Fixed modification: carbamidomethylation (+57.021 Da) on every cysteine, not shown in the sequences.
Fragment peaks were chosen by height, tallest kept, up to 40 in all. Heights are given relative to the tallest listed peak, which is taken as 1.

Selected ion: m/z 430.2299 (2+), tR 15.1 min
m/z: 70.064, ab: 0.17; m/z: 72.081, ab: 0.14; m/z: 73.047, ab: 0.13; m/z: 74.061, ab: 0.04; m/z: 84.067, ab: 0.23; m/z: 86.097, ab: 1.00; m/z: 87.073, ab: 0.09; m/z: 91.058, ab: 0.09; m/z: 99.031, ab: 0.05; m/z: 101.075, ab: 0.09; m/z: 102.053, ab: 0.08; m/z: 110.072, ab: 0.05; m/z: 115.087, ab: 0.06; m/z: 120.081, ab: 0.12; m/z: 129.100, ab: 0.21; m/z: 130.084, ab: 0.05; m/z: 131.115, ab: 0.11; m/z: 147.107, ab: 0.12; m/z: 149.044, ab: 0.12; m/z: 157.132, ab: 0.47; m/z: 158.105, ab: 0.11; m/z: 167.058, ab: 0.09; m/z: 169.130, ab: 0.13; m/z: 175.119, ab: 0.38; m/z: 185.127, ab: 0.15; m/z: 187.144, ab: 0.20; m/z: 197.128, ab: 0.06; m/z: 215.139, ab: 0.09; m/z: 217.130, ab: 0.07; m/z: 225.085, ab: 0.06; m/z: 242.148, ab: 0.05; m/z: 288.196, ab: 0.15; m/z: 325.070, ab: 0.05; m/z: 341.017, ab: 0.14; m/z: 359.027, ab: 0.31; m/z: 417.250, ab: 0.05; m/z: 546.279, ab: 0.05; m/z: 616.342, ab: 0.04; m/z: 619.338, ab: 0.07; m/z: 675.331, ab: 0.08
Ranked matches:
1. ALEEEIR - 0.60
Measured neutral mass: 858.445 Da
Fragment ions: 86.097 immonium L/I | 157.132 a2+ | 175.119 y1+ | 185.127 b2+ | 417.250 y3+ | 546.279 y4+ | 675.331 y5+

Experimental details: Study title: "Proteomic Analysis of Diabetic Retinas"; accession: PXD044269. Sampled organism(s): Mus musculus. Experimental condition: strain: C57BL/6J; material: retina; extract: global proteome (no glycan enrichment). Digestion protease: trypsin. Data acquired on LTQ Orbitrap Velos.